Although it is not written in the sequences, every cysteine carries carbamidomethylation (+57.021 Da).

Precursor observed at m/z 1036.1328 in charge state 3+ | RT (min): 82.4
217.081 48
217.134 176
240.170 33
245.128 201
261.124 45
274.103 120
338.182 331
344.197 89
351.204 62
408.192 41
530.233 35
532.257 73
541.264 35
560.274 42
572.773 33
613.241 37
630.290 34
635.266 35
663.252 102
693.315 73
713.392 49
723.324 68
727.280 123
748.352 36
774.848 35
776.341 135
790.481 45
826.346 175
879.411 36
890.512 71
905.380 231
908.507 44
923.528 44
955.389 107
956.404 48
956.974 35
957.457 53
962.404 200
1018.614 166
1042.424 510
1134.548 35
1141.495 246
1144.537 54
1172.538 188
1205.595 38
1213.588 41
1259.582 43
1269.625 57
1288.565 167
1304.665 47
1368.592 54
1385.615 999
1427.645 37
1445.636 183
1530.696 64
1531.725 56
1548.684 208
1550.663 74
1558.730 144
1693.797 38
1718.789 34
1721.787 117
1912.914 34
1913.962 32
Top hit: TM(+31.99)HGGFLEGPISEGIYPFVSEVNCDYR 80% / anything else 20%
Neutral mass: 3105.377 Da
Ions assigned: 338.18 [y2]; 613.24 [y4]; 727.28 [y5]; 826.35 [y6]; 955.39 [y7]; 1042.42 [y8]; 1141.50 [y9]; 1288.57 [y10]; 1385.62 [y11]; 693.32 [y11²⁺]; 1548.68 [y12]; 774.85 [y12²⁺]; 1718.79 [y14]; 663.25 [b6]; 776.34 [b7]; 905.38 [b8]; 962.40 [b9]; 530.23 [b10²⁺]; 1172.54 [b11]; 1259.58 [b12]; 630.29 [b12²⁺]; 1445.64 [b14]; 723.32 [b14²⁺]; 1558.73 [b15]; 1721.79 [b16]; 1368.59 [y11-NH3]; 1693.80 [a16]; 217.08 [internal SE]; 217.13 [internal PF-CO]; 245.13 [internal PF]; 261.12 [internal YP]; 274.10 [internal SEG]; 344.20 [internal PFV]; 408.19 [internal YPF]; 560.27 [internal PFVSE]

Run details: This sample is of Dreissena polymorpha origin. Proteins were proteolysed with trypsin. Analysis was carried out on Q Exactive HF.